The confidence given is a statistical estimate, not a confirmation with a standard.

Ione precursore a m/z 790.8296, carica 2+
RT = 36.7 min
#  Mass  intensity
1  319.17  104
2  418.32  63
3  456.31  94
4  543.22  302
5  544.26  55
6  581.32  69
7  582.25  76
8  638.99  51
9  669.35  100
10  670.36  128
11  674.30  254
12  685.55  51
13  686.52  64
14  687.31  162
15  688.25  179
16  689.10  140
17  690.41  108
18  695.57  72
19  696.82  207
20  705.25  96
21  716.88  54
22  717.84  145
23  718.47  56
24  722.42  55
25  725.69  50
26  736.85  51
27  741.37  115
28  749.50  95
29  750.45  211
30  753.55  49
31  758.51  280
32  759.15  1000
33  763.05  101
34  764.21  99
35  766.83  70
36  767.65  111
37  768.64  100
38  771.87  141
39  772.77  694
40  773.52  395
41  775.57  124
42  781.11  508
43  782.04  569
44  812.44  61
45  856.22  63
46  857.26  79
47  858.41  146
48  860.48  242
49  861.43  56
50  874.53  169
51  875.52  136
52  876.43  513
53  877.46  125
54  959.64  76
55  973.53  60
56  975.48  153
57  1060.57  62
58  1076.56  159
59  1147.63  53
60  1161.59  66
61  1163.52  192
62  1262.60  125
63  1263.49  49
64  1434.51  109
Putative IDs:
* GMNDSTVWM[Oxidation]SHGDK: highly likely
* GMNDSTVW[Oxidation]MSHGDK: less likely
The doubt is over which residue is modified.
Chemical formula: C64H97N19O24S2; Calculated mass: 1579.6395 Da; Mass error: +3.2 ppm; Bond coverage: 10 of 13; Protein: GMP synthase [glutamine-hydrolyzing] (GUA1, P38625); Location: 128-141; Protein's organism: Saccharomyces cerevisiae; Residues the ladder does not order: G1-M2, N3-D4, G12-D13
Annotated peaks, assuming the first: 782.04: precursor-H2O^2, 876.43: y7, 543.22: y5, 696.82: y12^2, 1163.52: y10, 688.25: b7-NH3, 687.31: b7-H2O, 1076.56: y9, 975.48: y8, 858.41: y7-H2O, 717.84: b13^2, 877.46: y7 M+1, 1262.60: b11, 1434.51: b13, 690.41: y6, 319.17: y3, 705.25: b7, 456.31: y4, 582.25: y10^2, 418.32: b4, 544.26: y5 M+1, 1263.49: b11 M+1, 753.55: y13-H2O^2

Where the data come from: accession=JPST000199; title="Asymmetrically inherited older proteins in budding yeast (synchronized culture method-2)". organism=Saccharomyces cerevisiae. Sample details: run type: fraction series; material: daughter cells; time: one synchronized cell cycle from virgin G1 cells; fraction: 8. Digest: trypsin. Measurements were performed with LTQ Orbitrap as the instrument. Fragment masses are of low resolution, good to about 0.5 m/z.